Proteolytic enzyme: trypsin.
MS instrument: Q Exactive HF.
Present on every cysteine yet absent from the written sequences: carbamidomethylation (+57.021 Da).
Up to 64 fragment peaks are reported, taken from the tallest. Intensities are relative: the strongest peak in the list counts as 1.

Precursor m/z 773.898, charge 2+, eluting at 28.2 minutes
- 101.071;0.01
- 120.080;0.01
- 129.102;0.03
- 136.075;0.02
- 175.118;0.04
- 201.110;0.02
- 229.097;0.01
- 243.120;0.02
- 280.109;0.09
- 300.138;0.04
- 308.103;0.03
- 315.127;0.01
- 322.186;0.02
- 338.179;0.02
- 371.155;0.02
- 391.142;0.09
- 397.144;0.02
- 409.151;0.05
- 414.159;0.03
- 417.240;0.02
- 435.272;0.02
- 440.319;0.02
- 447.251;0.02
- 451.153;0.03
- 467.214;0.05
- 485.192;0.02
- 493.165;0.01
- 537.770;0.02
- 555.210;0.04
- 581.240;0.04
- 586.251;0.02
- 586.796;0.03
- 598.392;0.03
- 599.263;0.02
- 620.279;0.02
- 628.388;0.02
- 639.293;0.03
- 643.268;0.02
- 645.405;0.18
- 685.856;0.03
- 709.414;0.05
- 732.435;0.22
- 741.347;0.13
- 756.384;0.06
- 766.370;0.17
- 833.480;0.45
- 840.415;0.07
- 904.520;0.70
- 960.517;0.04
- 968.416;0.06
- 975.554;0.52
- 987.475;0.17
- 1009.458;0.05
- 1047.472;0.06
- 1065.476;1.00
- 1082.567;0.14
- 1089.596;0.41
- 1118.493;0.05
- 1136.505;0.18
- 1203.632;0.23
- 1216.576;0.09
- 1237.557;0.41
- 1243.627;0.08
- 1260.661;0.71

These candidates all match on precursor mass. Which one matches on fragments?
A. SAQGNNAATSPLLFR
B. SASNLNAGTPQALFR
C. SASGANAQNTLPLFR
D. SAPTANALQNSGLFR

Best fit: A
Series b and y, matched ions: 13 for A, 4 for B, 4 for C and 3 for D.

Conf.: 99%
Fragment annotation:
1260.661	y12
904.520	y8
975.554	y9
833.480	y7
1089.596	y10
1203.632	y11
732.435	y6
645.405	y5
1243.627	y12-NH3
175.118	y1
555.210	b6-NH3
685.856	y13-H2O++
643.268	b7
417.240	y7++
435.272	y3
322.186	y2
101.071	imm. Q
120.080	imm. F